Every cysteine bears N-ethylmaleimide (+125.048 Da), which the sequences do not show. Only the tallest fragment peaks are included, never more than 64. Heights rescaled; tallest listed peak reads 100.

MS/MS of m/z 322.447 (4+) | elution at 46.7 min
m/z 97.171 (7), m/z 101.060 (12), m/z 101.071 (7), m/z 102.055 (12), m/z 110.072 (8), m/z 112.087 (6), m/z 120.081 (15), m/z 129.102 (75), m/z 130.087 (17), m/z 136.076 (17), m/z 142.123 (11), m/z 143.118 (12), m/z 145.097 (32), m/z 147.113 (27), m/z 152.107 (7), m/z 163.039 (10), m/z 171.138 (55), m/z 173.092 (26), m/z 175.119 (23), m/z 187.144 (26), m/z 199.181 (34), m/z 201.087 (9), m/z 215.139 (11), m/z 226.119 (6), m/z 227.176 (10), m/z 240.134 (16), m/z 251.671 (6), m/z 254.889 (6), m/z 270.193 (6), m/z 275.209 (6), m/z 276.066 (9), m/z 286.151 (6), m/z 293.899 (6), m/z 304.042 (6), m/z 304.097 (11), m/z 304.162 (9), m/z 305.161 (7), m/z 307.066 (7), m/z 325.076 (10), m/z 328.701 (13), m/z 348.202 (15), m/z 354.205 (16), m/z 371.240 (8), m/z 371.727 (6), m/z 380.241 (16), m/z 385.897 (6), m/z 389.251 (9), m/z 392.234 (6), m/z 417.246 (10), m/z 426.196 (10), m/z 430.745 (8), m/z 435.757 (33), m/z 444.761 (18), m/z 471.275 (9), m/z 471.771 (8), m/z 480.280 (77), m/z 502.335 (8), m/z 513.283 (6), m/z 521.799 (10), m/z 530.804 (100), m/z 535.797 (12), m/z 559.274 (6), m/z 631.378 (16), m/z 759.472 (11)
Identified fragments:
- 147.113: y1
- 275.209: y2
- 389.251: y3
- 502.335: y4
- 251.671: y4^2
- 631.378: y5
- 759.472: y6
- 380.241: y6^2
- 444.761: y7^2
- 480.280: y8^2
- 530.804: y9^2
- 354.205: y9^3
- 227.176: b2
- 328.701: b6^2
- 129.102: y1-18
- 130.087: y1-17
- 371.240: y3-18
- 371.727: y6-17^2
- 435.757: y7-18^2
- 471.275: y8-18^2
- 471.771: y8-17^2
- 521.799: y9-18^2
- 199.181: a2
- 145.097: int TA-28
- 173.092: int TA
- 187.144: int LT-28
- 201.087: int AE
- 215.139: int LT
- 102.055: Imm-E
Proposed peptide: LLTAEKELNKK (almost certain)
Formula: C57H103N15O18 | Calculated mass: 1285.7606 Da | Intensity explained: 63% | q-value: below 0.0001 | Protein: Nucleoprotein TPR (Mgtor, A1Z8P9) | Position in protein: 1374-1384 | Taxon: Drosophila melanogaster | Order not fixed by the main ion series: none

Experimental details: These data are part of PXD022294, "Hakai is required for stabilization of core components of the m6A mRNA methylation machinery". Organism of origin: Drosophila melanogaster. The sample: strain: S2R+; material: cells; genotype: control knockdown (lacZ dsRNA). Enzymatic digestion was performed using trypsin. The peptide ions were fragmented by HCD; the mass spectrometer was Q Exactive Plus.